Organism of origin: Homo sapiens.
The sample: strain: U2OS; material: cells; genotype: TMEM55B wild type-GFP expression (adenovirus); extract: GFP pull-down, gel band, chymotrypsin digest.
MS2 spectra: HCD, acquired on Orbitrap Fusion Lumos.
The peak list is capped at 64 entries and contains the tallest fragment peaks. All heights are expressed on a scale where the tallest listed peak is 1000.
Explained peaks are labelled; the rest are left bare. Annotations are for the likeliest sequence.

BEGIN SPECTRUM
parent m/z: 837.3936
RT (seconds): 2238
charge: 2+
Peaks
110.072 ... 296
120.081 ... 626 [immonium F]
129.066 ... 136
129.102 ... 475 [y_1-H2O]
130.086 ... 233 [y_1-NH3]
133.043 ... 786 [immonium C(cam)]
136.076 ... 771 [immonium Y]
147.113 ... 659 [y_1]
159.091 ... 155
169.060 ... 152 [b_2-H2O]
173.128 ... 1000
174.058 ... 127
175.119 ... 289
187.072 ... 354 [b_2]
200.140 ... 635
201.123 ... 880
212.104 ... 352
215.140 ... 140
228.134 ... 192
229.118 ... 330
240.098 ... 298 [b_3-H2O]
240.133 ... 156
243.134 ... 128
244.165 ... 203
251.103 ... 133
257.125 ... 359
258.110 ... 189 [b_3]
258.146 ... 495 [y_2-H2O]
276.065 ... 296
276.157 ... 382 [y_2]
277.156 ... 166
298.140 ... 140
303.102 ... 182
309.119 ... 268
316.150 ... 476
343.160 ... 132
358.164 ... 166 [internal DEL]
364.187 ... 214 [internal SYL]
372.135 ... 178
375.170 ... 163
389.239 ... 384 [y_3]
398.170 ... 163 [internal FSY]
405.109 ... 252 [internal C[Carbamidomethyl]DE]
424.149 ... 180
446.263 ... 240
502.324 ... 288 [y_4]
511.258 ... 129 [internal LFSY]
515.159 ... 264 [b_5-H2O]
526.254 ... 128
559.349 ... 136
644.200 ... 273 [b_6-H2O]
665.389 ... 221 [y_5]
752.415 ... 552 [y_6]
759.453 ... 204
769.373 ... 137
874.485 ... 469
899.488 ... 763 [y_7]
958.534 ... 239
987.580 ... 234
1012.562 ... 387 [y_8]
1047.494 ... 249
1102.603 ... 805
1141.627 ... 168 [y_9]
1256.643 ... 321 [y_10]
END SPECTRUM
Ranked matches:
* EGAC[Carbamidomethyl]DELFSYLIEK (0.99)
Theoretical neutral mass: 1672.7654 Da
Mass error: +4.3 ppm
Explained intensity: 49%
Cleavages seen: 12 of 13
Source protein: Melanoma antigen preferentially expressed in tumors (PRAME, P78395)
Protein's organism: Homo sapiens